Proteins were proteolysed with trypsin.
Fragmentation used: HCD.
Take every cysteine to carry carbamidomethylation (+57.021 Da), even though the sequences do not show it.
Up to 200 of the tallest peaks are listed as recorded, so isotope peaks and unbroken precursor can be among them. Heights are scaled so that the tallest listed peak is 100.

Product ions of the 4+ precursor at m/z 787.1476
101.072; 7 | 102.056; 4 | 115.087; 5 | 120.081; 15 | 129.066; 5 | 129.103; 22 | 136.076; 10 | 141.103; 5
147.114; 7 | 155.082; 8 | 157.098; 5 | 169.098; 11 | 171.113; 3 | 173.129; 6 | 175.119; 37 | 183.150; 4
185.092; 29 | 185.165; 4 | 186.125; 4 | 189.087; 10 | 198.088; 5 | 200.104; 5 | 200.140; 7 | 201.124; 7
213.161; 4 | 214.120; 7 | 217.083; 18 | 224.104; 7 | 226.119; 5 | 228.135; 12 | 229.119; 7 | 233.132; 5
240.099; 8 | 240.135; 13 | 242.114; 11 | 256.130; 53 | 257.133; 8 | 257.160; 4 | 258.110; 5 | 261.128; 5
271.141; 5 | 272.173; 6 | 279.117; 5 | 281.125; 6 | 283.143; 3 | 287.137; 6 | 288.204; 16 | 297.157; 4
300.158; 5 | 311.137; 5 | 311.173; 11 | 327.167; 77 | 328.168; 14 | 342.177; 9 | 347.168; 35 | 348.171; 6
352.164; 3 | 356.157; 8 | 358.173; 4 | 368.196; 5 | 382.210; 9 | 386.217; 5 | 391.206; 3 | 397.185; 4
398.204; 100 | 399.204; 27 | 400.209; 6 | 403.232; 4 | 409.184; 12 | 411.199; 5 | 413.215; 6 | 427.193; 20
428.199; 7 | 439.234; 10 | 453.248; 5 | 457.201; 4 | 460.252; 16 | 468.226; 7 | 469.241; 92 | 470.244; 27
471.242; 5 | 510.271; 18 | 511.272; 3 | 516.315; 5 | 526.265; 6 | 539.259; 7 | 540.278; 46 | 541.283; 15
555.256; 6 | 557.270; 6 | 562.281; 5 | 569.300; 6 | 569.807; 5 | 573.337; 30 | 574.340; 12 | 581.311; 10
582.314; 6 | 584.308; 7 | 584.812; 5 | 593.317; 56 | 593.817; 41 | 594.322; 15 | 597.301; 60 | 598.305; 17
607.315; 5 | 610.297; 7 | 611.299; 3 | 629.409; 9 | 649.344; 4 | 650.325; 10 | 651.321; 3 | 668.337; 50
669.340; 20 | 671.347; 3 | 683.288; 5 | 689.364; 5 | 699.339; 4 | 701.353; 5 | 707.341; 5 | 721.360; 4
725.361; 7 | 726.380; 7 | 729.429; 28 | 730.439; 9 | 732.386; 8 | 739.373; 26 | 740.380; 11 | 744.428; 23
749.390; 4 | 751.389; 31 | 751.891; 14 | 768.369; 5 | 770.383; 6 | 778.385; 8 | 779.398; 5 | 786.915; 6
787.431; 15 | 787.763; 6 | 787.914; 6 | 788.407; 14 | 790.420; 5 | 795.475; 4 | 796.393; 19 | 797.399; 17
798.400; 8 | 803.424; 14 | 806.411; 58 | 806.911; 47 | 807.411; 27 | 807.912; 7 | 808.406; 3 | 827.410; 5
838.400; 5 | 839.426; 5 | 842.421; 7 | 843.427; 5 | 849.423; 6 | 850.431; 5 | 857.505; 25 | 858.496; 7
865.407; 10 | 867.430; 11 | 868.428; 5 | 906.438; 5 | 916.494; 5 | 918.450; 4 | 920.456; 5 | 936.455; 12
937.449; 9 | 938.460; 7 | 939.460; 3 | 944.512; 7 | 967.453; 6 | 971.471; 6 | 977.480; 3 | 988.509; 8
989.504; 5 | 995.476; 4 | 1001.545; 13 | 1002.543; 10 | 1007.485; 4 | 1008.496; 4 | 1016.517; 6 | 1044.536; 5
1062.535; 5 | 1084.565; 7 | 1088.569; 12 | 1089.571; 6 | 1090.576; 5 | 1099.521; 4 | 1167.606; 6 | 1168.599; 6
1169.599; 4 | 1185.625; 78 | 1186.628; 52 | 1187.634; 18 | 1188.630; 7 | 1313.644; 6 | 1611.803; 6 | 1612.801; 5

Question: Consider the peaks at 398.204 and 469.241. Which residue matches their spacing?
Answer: The spacing comes out at 71.037. That corresponds to alanine (A), residue mass 71.037.

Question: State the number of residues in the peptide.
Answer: The peptide has 39 residues.

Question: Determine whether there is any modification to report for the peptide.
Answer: Yes, the peptide bears acetylation on the N-terminus.

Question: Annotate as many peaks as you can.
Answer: immonium Q at 101.072; int(AG) at 129.066; int(AP-CO) at 141.103; int(PG) at 155.082; a2 at 157.098; int(AP) at 169.098; int(IG) at 171.113; y1 at 175.119; b2 at 185.092; int(VL-CO) at 185.165; int(AAG) at 200.104; int(VL) at 213.161; int(AAA) at 214.120; int(PGS-H2O) at 224.104; int(GAP) at 226.119; a3 at 228.135; int(AAP) at 240.135; int(PGS) at 242.114; b3 at 256.130; b3 M+1 at 257.133; int(AAAG) at 271.141; int(AAGS) at 287.137; int(AGAP) at 297.157; int(AAPA) at 311.173; b4 at 327.167; b4 M+1 at 328.168; y3 at 347.168; y3 M+1 at 348.171; int(PGSGG) at 356.157; int(PAAAA) at 382.210; b5 at 398.204; b5 M+1 at 399.204; b5 M+2 at 400.209; int(PGSGGA) at 427.193; int(PGSGGA) M+1 at 428.199; y4 at 460.252; b6 at 469.241; b6 M+1 at 470.244; b7 at 540.278; b7 M+1 at 541.283; y5 at 573.337; y5 M+1 at 574.340; y12-H2O^2+ at 584.308; y12-H2O^2+ M+1 at 584.812; y12^2+ at 593.317; y12^2+ M+1 at 593.817; y12^2+ M+2 at 594.322; b8 at 597.301; b8 M+1 at 598.305; b9-H2O at 650.325; b9 at 668.337; b9 M+1 at 669.340; b10-H2O at 721.360; y7 at 729.429; y7 M+1 at 730.439; b10 at 739.373; b10 M+1 at 740.380; b11-H2O at 778.385; b11 at 796.393; b11 M+1 at 797.399; b11 M+2 at 798.400; y18^2+ at 806.411; y18^2+ M+1 at 806.911; y18^2+ M+2 at 807.411; y18^2+ M+3 at 807.912; b13-H2O at 936.455; b13-H2O M+1 at 937.449; b13-H2O M+2 at 938.460; b13-H2O M+3 at 939.460; y9 at 944.512; y10 at 1001.545; y10 M+1 at 1002.543; b14-H2O at 1007.485; b14-H2O M+1 at 1008.496; y11 at 1088.569; y11 M+1 at 1089.571; y11 M+2 at 1090.576; y12-H2O at 1167.606; y12-H2O M+1 at 1168.599; y12-H2O M+2 at 1169.599; y12 at 1185.625; y12 M+1 at 1186.628; y12 M+2 at 1187.634; y12 M+3 at 1188.630; y18 at 1611.803; y18 M+1 at 1612.801

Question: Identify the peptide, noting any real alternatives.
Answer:
  [+42.0106]-AAAAAAAGAAGSAAPAAAAGAPGSGGAPSGSQGVLIGDR (near certain)

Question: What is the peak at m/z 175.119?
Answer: The annotation at m/z 175.119 is y1, which stands for the last residue (R), charge 1+.

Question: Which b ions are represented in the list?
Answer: b2, b3, b4, b5, b6, b7, b8, b9, b10 and b11.

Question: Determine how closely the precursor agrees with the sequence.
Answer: Theoretical m/z = 787.1460, thus error = +2.1 ppm.

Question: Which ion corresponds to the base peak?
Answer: What appears at m/z 398.204 is b5, namely the first 5 residues (AAAAA), charge 1+.